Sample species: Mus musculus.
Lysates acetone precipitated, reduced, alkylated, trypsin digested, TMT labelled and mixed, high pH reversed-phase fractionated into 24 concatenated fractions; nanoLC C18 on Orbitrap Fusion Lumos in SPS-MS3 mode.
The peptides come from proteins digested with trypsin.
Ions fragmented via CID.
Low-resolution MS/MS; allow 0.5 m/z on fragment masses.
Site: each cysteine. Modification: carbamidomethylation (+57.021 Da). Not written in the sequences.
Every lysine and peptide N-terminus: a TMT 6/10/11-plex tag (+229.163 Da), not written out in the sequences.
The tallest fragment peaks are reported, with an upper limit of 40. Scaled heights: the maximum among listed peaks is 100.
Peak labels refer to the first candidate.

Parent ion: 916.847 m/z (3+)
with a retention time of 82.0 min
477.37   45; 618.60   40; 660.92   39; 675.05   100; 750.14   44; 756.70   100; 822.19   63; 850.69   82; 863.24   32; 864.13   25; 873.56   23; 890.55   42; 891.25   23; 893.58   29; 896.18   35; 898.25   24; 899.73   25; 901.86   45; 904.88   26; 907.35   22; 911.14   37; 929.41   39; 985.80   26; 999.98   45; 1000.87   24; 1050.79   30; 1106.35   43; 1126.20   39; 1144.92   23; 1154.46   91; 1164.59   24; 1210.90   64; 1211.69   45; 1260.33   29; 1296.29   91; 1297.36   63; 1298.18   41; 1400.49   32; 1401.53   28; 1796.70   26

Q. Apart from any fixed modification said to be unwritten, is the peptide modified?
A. Modifications to report: none.

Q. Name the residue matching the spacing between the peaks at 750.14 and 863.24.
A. Difference 113.10, in line with leucine or isoleucine (L/I) (residue mass 113.08).

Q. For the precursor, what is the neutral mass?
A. Result 2747.519 Da; calc: (m/z − 1.00728) × 3.

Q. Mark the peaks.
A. 750.14 -> y8, 863.24 -> y9 +L, 1106.35 -> y11 +GW, 1400.49 -> y13 +YM, 898.25 -> y17^2, 1154.46 -> y20^2 +GPK, 1210.90 -> y21^2 +L, 477.37 -> b5^2, 675.05 -> b9^2, 822.19 -> b11^2 +YM, 850.69 -> b12^2 +G, 999.98 -> b14^2 +WL, 1050.79 -> b15^2 +T, 1144.92 -> y20-H2O^2 or b17^2, 1164.59 -> b18-NH3^2 or b18-H2O^2, 1401.53 -> y13 isotope

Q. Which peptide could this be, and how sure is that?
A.
1. VLGPKPQGIYMGWLTTSGSAAR: near certain

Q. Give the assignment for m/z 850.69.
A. The ion b12^2 gives the peak at m/z 850.69; it corresponds to the first 12 residues (VLGPKPQGIYMG), charge 2+.

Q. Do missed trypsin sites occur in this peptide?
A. Zero missed sites.

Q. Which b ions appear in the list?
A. b5, b9, b11, b12, b14 and b15.

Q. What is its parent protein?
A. Major facilitator superfamily domain-containing protein 8 (Mfsd8, Q8BH31), residues 445 to 466.